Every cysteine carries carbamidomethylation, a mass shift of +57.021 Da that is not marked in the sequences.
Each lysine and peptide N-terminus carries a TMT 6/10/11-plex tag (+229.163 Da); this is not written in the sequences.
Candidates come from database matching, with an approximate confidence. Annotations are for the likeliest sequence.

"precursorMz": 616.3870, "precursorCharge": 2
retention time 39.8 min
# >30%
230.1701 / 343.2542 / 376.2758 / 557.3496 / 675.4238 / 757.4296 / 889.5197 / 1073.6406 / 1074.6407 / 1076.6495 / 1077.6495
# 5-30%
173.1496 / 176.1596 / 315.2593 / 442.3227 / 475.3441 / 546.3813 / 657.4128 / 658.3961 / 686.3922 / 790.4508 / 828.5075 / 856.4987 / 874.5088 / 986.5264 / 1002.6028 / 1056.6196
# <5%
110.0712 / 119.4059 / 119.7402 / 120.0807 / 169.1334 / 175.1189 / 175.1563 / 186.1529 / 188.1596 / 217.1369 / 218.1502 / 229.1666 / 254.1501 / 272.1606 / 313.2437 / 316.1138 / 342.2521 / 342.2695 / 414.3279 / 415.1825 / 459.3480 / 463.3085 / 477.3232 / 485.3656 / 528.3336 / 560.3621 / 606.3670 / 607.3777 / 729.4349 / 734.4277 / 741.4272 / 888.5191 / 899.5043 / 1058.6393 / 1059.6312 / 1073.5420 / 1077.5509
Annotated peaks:
- 376.2758: y1
- 475.3441: y2
- 546.3813: y3
- 675.4238: y4
- 790.4508: y5
- 889.5197: y6
- 343.2542: b1
- 442.3227: b2
- 557.3496: b3
- 686.3922: b4
- 757.4296: b5
- 856.4987: b6
- 657.4128: y4-H2O
- 658.3961: y4-NH3
- 315.2593: a1
- 414.3279: a2
- 729.4349: a5
- 828.5075: a6
- 607.3777: prec-H2O++
- 316.1138: internal DEA
- 415.1825: internal VDEA
- 230.1701: tag ion
Putative IDs:
1) IVDEAVK 99%
Mods: only the fixed ones
Monoisotopic mass: 1230.7589 Da
Share of listed intensity explained: 65%
Protein match: Acetyl-coenzyme A synthetase 2-like, mitochondrial (Acss1, Q99NB1)
Neutral mass: 1230.759 Da
Order not fixed by the main ion series: none

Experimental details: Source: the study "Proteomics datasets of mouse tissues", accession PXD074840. Derived from Mus musculus. Experimental condition: strain: C57BL/6N; sex: male and female mixed in TMT set. Protease: trypsin. Acquisition: HCD on Orbitrap Exploris 240.